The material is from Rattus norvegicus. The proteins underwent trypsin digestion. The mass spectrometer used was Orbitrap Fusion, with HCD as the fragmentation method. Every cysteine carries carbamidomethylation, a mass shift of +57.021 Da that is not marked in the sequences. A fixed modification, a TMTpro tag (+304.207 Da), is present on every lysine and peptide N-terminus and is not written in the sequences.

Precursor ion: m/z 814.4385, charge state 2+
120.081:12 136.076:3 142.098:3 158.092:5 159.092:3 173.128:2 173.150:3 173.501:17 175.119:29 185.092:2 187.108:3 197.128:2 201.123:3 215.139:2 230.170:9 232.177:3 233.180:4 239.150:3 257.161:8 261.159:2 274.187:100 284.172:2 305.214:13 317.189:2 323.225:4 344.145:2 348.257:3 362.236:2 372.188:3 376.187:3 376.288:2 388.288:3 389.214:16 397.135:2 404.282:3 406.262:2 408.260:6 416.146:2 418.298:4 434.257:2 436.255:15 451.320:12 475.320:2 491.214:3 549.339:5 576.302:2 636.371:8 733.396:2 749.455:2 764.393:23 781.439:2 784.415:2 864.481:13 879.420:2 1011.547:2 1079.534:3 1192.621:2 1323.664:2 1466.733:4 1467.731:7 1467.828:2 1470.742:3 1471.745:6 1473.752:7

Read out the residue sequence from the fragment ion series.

Precursor (2+) at m/z 814.4385: neutral mass 1626.862 Da.

y series read C-terminus first; origin at water plus a proton (19.018):
y1 175.119: +156.101 = R
y2 274.187: +99.068 = V
y3 389.214: +115.027 = D
y 764.393: +375.179 = unidentified residues
y 879.420: +115.027 = D
y 1079.534: +200.114 = maybe L/I + S, or T + V; order not shown
y 1192.621: +113.087 = L/I
Spacing between the final y ion and MH+: 435.25 = M with the terminal +304.21

Take a proton (1.007) as the start and read the b series from the N-terminus:
b1 436.255: +435.248 = M with the terminal +304.21
b2 549.339: +113.084 = L/I
b3 636.371: +87.032 = S
b4 749.455: +113.084 = L/I
b5 864.481: +115.026 = D
b6 1011.547: +147.066 = F

Given the precursor mass, the b ion at 1011.547 and the y ion at 389.214 break bonds that are 228.12 apart: maybe D + L/I, or E + V; order not shown

Combined: MLSLDF[228.12 Da]DVR. These steps give only the mass of each gap. Read L as L or I.

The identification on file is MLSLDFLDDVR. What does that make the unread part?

228.12 = LD (calculated 228.111)
Total: 1626.861 Da calculated, 1626.862 Da from the precursor.

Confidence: 99%
Assigned peaks:
mz,ion
175.119,y1
274.187,y2
389.214,y3
764.393,y6
879.420,y7
1079.534,y9
1192.621,y10
436.255,b1
549.339,b2
636.371,b3
749.455,b4
864.481,b5
1011.547,b6
158.092,y1-NH3
257.161,y2-NH3
372.188,y3-NH3
408.260,a1
173.128,internal-LS-CO
201.123,internal-LS
261.159,internal-FL
344.145,internal-LDD
376.187,internal-LDF
491.214,internal-DFLD
120.081,imm(F)
305.214,tag ion